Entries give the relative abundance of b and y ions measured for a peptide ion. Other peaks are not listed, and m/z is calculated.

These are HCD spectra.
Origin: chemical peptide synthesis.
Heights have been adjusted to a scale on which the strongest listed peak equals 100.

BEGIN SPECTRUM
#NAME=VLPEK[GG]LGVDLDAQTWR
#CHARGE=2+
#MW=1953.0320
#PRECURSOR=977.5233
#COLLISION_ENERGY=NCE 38
m/e | I | ion
--- | --- | ---
175.119 | 11 | y1
213.160 | 4 | b2
361.198 | 5 | y2
439.255 | 2 | b4
462.246 | 5 | y3
590.305 | 6 | y4
661.342 | 62 | y5
681.393 | 3 | b5
776.369 | 10 | y6
871.447 | 9 | y14(2+)
889.453 | 38 | y7
890.467 | 7 | b15(2+)
1004.480 | 34 | y8
1103.548 | 14 | y9
1160.569 | 100 | y10
1273.654 | 56 | y11
1515.791 | 12 | y12
1644.834 | 3 | y13
1741.887 | 6 | y14
END SPECTRUM

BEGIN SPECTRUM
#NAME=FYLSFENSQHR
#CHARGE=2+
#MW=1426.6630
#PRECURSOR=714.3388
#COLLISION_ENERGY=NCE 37
m/e | I | ion
--- | --- | ---
175.119 | 29 | y1
311.139 | 56 | b2
312.178 | 10 | y2
424.223 | 3 | b3
440.236 | 5 | y3
459.215 | 7 | y7(2+)
502.731 | 6 | y8(2+)
527.268 | 14 | y4
641.311 | 39 | y5
770.354 | 38 | y6
917.422 | 45 | y7
1004.454 | 100 | y8
1117.538 | 60 | y9
1280.602 | 3 | y10
END SPECTRUM

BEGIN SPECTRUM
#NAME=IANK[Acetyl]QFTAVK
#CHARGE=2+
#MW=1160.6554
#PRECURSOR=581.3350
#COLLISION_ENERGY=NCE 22
m/e | I | ion
--- | --- | ---
147.113 | 37 | y1
185.128 | 26 | b2
246.181 | 20 | y2
299.171 | 11 | b3
317.218 | 15 | y3
418.266 | 18 | y4
458.748 | 2 | b8(2+)
469.277 | 15 | b4
489.274 | 100 | y8(2+)
524.793 | 37 | y9(2+)
565.334 | 22 | y5
597.336 | 10 | b5
693.393 | 29 | y6
744.404 | 7 | b6
845.452 | 6 | b7
863.499 | 20 | y7
916.489 | 15 | b8
977.541 | 47 | y8
1015.557 | 24 | b9
1048.579 | 17 | y9
END SPECTRUM

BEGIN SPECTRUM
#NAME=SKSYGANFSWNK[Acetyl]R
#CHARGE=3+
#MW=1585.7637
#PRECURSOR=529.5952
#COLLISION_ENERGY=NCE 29
m/e | I | ion
--- | --- | ---
175.119 | 8 | y1
216.134 | 11 | b2
230.137 | 1 | y3(2+)
303.166 | 3 | b3
323.177 | 11 | y4(2+)
345.224 | 10 | y2
354.669 | 6 | b7(2+)
366.693 | 5 | y5(2+)
428.203 | 6 | b8(2+)
440.227 | 5 | y6(2+)
459.267 | 61 | y3
466.230 | 2 | b4
471.719 | 2 | b9(2+)
497.249 | 3 | y7(2+)
523.251 | 3 | b5
594.288 | 11 | b6
645.347 | 100 | y4
708.331 | 33 | b7
732.379 | 73 | y5
855.400 | 11 | b8
879.447 | 12 | y6
942.432 | 7 | b9
993.490 | 3 | y7
END SPECTRUM

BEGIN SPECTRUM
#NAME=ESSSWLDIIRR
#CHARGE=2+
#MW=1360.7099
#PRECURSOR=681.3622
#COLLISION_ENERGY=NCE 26
m/e | I | ion
--- | --- | ---
175.119 | 43 | y1
217.082 | 3 | b2
331.220 | 3 | y2
391.146 | 3 | b4
444.304 | 2 | y3
486.293 | 6 | y7(2+)
529.809 | 6 | y8(2+)
557.388 | 100 | y4
573.325 | 11 | y9(2+)
577.225 | 6 | b5
616.841 | 85 | y10(2+)
690.309 | 6 | b6
785.499 | 6 | y6
805.336 | 37 | b7
1187.605 | 30 | b10
END SPECTRUM

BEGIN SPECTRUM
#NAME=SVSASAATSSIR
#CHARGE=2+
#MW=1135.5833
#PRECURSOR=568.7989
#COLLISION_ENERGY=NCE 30
m/e | I | ion
--- | --- | ---
175.119 | 3 | y1
187.108 | 52 | b2
274.140 | 15 | b3
345.177 | 5 | b4
375.235 | 4 | y3
396.714 | 4 | y8(2+)
462.267 | 11 | y4
563.315 | 31 | y5
634.352 | 47 | y6
705.389 | 38 | y7
792.421 | 71 | y8
863.458 | 24 | y9
950.490 | 100 | y10
END SPECTRUM

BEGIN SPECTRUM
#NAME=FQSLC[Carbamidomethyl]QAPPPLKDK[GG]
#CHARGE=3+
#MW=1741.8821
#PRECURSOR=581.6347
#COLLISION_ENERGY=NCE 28
m/e | I | ion
--- | --- | ---
261.156 | 3 | y1
276.134 | 12 | b2
357.711 | 6 | y5(2+)
363.166 | 5 | b3
376.183 | 3 | y2
406.237 | 35 | y6(2+)
454.764 | 100 | y7(2+)
476.250 | 6 | b4
504.278 | 6 | y3
617.362 | 3 | y4
634.327 | 1 | y10(2+)
636.281 | 10 | b5
714.414 | 41 | y5
734.385 | 4 | y12(2+)
764.340 | 16 | b6
811.467 | 70 | y6
835.377 | 18 | b7
908.520 | 76 | y7
979.557 | 4 | y8
END SPECTRUM

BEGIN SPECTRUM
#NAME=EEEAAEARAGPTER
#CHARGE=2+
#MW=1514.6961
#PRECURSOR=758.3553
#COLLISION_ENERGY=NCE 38
m/e | I | ion
--- | --- | ---
175.119 | 100 | y1
259.092 | 39 | b2
304.162 | 8 | y2
388.135 | 25 | b3
393.714 | 3 | y7(2+)
405.209 | 3 | y3
429.233 | 87 | y8(2+)
459.172 | 8 | b4
493.754 | 6 | y9(2+)
502.262 | 13 | y4
529.273 | 10 | y10(2+)
530.209 | 9 | b5
559.283 | 32 | y5
564.791 | 60 | y11(2+)
629.313 | 46 | y12(2+)
630.321 | 51 | y6
659.252 | 3 | b6
693.834 | 32 | y13(2+)
857.459 | 3 | y8
886.390 | 14 | b8
957.427 | 5 | b9
1014.449 | 7 | b10
1212.549 | 6 | b12
1257.618 | 2 | y12
1341.592 | 21 | b13
END SPECTRUM

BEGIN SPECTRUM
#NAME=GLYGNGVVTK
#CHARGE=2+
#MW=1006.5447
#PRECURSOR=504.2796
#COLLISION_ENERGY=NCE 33
m/e | I | ion
--- | --- | ---
147.113 | 21 | y1
171.113 | 22 | b2
248.160 | 29 | y2
334.176 | 3 | b3
347.229 | 32 | y3
419.227 | 6 | y8(2+)
446.297 | 4 | y4
503.319 | 19 | y5
617.362 | 23 | y6
674.383 | 100 | y7
837.446 | 70 | y8
END SPECTRUM

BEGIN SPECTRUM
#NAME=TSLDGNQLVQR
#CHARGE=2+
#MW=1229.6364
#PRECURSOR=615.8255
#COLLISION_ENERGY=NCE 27
m/e | I | ion
--- | --- | ---
175.119 | 13 | y1
189.087 | 26 | b2
302.171 | 3 | b3
303.178 | 30 | y2
402.246 | 25 | y3
407.730 | 1 | y7(2+)
417.198 | 10 | b4
465.244 | 3 | y8(2+)
515.330 | 21 | y4
521.786 | 27 | y9(2+)
565.302 | 5 | y10(2+)
588.262 | 1 | b6
643.389 | 17 | y5
716.321 | 3 | b7
757.432 | 14 | y6
814.453 | 53 | y7
829.405 | 3 | b8
928.473 | 2 | b9
929.480 | 100 | y8
1042.564 | 32 | y9
1129.596 | 4 | y10
END SPECTRUM

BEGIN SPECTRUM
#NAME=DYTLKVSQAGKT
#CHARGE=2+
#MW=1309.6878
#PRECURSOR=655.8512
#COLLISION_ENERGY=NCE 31
m/e | I | ion
--- | --- | ---
248.160 | 31 | y2
279.098 | 80 | b2
305.182 | 23 | y3
376.219 | 17 | y4
380.145 | 100 | b3
466.282 | 34 | y9(2+)
516.806 | 69 | y10(2+)
591.310 | 40 | y6
598.338 | 57 | y11(2+)
690.378 | 69 | y7
720.393 | 43 | b6
818.473 | 60 | y8
931.557 | 66 | y9
935.483 | 26 | b8
1032.605 | 46 | y10
1063.542 | 23 | b10
END SPECTRUM

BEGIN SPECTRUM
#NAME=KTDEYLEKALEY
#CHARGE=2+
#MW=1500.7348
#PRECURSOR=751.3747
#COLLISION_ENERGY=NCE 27
m/e | I | ion
--- | --- | ---
182.081 | 14 | y1
230.150 | 13 | b2
311.124 | 22 | y2
345.177 | 21 | b3
424.208 | 9 | y3
440.208 | 1 | b7(2+)
474.219 | 18 | b4
495.245 | 7 | y4
504.256 | 4 | b8(2+)
539.774 | 35 | b9(2+)
596.316 | 47 | b10(2+)
623.340 | 27 | y5
637.283 | 27 | b5
660.838 | 100 | b11(2+)
750.367 | 44 | b6
752.383 | 22 | y6
865.467 | 18 | y7
879.409 | 64 | b7
1007.504 | 29 | b8
1028.530 | 17 | y8
1078.542 | 32 | b9
1157.573 | 11 | y9
1191.626 | 45 | b10
1272.599 | 17 | y10
1320.668 | 5 | b11
1373.647 | 23 | y11
END SPECTRUM

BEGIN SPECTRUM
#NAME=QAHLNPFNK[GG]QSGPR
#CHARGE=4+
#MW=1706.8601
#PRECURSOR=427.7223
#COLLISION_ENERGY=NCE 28
m/e | I | ion
--- | --- | ---
136.589 | 1 | y2(2+)
165.100 | 1 | y3(2+)
175.119 | 5 | y1
208.616 | 1 | y4(2+)
272.172 | 13 | y2
272.646 | 2 | y5(2+)
282.648 | 7 | b5(2+)
329.193 | 34 | y3
331.174 | 5 | b6(2+)
337.162 | 9 | b3
382.200 | 11 | y9(3+)
388.868 | 1 | b9(3+)
393.714 | 13 | y6(2+)
404.709 | 6 | b7(2+)
416.225 | 100 | y4
420.214 | 2 | y10(3+)
450.246 | 6 | b4
450.736 | 15 | y7(2+)
461.730 | 4 | b8(2+)
524.270 | 6 | y8(2+)
544.284 | 51 | y5
564.289 | 36 | b5
572.797 | 38 | y9(2+)
629.818 | 2 | y10(2+)
661.342 | 2 | b6
786.422 | 10 | y6
808.410 | 1 | b7
900.465 | 12 | y7
922.453 | 6 | b8
1047.533 | 2 | y8
END SPECTRUM

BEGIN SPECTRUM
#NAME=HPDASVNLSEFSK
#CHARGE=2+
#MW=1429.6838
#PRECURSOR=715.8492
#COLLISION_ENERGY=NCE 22
m/e | I | ion
--- | --- | ---
147.113 | 2 | y1
234.145 | 6 | y2
235.119 | 47 | b2
350.146 | 2 | b3
381.213 | 6 | y3
421.183 | 2 | b4
510.256 | 1 | y4
597.288 | 4 | y5
607.283 | 1 | b6
642.796 | 1 | b12(2+)
647.320 | 100 | y12(2+)
710.372 | 2 | y6
721.326 | 2 | b7
824.415 | 4 | y7
834.410 | 2 | b8
921.442 | 1 | b9
923.483 | 2 | y8
1010.515 | 2 | y9
1050.485 | 5 | b10
1081.552 | 7 | y10
1196.579 | 35 | y11
1197.553 | 13 | b11
1284.585 | 2 | b12
1293.632 | 17 | y12
END SPECTRUM